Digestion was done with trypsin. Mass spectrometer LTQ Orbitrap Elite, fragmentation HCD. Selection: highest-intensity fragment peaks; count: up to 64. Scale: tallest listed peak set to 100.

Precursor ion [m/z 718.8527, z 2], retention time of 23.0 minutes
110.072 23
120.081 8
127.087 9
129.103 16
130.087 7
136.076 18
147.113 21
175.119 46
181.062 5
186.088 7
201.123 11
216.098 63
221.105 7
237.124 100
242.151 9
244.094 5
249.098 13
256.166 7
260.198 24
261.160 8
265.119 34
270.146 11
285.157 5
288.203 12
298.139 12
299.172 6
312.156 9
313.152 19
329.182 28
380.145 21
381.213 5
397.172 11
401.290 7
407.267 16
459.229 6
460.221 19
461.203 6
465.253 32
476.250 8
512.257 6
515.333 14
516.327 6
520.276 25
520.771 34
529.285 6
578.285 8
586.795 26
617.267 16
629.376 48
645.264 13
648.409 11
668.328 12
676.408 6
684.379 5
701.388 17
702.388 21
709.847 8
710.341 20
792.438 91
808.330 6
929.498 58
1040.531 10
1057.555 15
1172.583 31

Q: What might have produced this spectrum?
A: TYN[Deamidated]QHYNNLLR
Match confidence: confident
Could also be: -

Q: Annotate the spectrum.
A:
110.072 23 imm. H
120.081 8 none
127.087 9 none
129.103 16 none
130.087 7 none
136.076 18 imm. Y
147.113 21 none
175.119 46 y1
181.062 5 none
186.088 7 none
201.123 11 none
216.098 63 int(N[Deamidated]Q-CO)
221.105 7 none
237.124 100 a2
242.151 9 none
244.094 5 int(N[Deamidated]Q)
249.098 13 none
256.166 7 none
260.198 24 none
261.160 8 none
265.119 34 b2
270.146 11 none
285.157 5 none
288.203 12 y2
298.139 12 none
299.172 6 none
312.156 9 none
313.152 19 none
329.182 28 none
380.145 21 b3
381.213 5 none
397.172 11 none
401.290 7 y3
407.267 16 none
459.229 6 none
460.221 19 none
461.203 6 none
465.253 32 y7^2
476.250 8 none
512.257 6 none
515.333 14 y4
516.327 6 none
520.276 25 none
520.771 34 y8-NH3^2
529.285 6 y8^2
578.285 8 y9-NH3^2
586.795 26 y9^2
617.267 16 a5
629.376 48 y5
645.264 13 b5
648.409 11 none
668.328 12 y10^2
676.408 6 none
684.379 5 none
701.388 17 none
702.388 21 none
709.847 8 parent-H2O^2
710.341 20 parent-NH3^2
792.438 91 y6
808.330 6 b6
929.498 58 y7
1040.531 10 y8-NH3
1057.555 15 y8
1172.583 31 y9

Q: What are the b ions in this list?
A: b2, b3, b5 and b6.